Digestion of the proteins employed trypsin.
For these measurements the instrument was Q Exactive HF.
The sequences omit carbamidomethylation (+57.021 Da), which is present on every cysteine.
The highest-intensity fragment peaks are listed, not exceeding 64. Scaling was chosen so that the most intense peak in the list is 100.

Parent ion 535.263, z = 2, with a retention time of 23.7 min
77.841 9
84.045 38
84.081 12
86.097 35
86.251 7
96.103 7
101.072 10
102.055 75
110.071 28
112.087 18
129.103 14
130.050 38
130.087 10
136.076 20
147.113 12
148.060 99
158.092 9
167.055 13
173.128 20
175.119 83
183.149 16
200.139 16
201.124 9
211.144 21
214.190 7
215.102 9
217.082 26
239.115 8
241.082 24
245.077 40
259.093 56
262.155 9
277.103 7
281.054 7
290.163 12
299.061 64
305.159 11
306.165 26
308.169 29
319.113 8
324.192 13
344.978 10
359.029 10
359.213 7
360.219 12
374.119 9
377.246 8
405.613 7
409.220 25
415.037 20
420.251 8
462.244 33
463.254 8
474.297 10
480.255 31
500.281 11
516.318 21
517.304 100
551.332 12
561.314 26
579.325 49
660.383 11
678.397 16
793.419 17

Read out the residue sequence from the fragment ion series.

Given a precursor m/z of 535.263 and a charge of 2+, the neutral mass equals 1068.511 Da.

Reading from the N-terminal end, the b series starts at a proton (1.007):
b ion 308.169: +307.162 = a stretch of undetermined residues
b ion 409.220: +101.051 = T
b ion 480.255: +71.035 = A
b ion 579.325: +99.070 = V
b ion 678.397: +99.072 = V
b ion 793.419: +115.022 = D
Taking water and the last b ion from MH+ leaves 258.09 = a mass that would fit E + E

Result: (307.162 Da)TAVVD(258.09 Da), incomplete where a mass is shown.

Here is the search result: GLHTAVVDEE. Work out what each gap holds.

307.162 Da is GLH, whose residues add up to 307.164.
258.09 Da is EE, whose residues add up to 258.085.
The whole peptide comes to 1068.509 Da, against 1068.511 measured.

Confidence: 0.99
Identified fragments: 148.060: y1 | 277.103: y2 | 308.169: b3 | 409.220: b4 | 480.255: b5 | 579.325: b6 | 290.163: b6^2 | 678.397: b7 | 793.419: b8 | 130.050: y1-H2O | 259.093: y2-H2O | 374.119: y3-H2O | 462.244: b5-H2O | 561.314: b6-H2O | 660.383: b7-H2O | 551.332: a6 | 84.045: E-H2O immonium | 86.097: L/I immonium | 102.055: E immonium | 110.071: H immonium